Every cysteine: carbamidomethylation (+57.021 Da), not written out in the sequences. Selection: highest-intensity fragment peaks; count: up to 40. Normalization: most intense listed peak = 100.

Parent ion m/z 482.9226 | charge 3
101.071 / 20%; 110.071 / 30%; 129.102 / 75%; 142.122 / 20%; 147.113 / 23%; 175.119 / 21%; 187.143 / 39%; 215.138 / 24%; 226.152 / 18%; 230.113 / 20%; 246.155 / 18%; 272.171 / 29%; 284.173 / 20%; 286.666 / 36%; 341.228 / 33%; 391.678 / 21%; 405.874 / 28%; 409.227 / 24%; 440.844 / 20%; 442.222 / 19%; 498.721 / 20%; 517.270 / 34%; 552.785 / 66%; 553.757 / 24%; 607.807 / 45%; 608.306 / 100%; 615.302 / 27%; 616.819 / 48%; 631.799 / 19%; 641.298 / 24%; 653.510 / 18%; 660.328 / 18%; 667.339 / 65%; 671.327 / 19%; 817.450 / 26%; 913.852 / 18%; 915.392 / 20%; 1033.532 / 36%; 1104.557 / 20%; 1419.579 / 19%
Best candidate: LTQASESQTRTPK
Probability: 99%
Modifications: none
Monoisotopic mass: 1445.7474 Da
Bonds covered: 6 of 12
Precursor neutral mass: 1445.746 Da
Assigned peaks: {"101.071": "imm. Q", "129.102": "y1-H2O", "147.113": "y1", "187.143": "a2", "215.138": "b2", "230.113": "int TQ", "409.227": "y7²⁺", "517.270": "y9²⁺", "552.785": "y10²⁺", "607.807": "y11-H2O²⁺", "608.306": "y11-NH3²⁺", "616.819": "y11²⁺", "667.339": "y12²⁺", "817.450": "y7", "1033.532": "y9", "1104.557": "y10"}

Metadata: Fragmentation: HCD. Sample: chemically synthesised peptides.